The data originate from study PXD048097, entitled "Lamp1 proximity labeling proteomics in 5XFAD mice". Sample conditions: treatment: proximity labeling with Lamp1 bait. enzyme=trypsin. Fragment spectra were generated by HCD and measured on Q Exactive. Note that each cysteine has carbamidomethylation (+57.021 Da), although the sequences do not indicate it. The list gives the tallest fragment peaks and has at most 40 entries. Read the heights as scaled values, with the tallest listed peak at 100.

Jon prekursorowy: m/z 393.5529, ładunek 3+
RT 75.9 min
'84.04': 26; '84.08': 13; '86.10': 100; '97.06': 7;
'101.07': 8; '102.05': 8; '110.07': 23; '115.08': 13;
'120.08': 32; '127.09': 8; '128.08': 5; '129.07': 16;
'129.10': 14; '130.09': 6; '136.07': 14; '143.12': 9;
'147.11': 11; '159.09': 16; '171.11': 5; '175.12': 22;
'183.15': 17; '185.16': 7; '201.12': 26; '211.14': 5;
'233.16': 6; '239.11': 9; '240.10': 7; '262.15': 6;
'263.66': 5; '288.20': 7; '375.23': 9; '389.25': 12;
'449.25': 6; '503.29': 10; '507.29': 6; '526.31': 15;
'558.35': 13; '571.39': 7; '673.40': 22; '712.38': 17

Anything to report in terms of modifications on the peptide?
No.

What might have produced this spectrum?
1. QQPIWHTLR (99%)

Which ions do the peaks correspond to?
  84.04 immonium Q-NH3
  86.10 immonium L/I
  101.07 a1
  110.07 immonium H
  159.09 immonium W
  175.12 y1
  183.15 internal-PI-CO
  211.14 internal-PI
  239.11 b2-H2O
  240.10 b2-NH3
  263.66 y4 2+
  288.20 y2
  389.25 y3
  449.25 b4-H2O
  526.31 y4
  712.38 y5

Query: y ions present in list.
y1, y2, y3, y4 and y5.

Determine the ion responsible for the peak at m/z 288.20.
What appears at m/z 288.20 is y2, namely the last 2 residues (LR), charge 1+.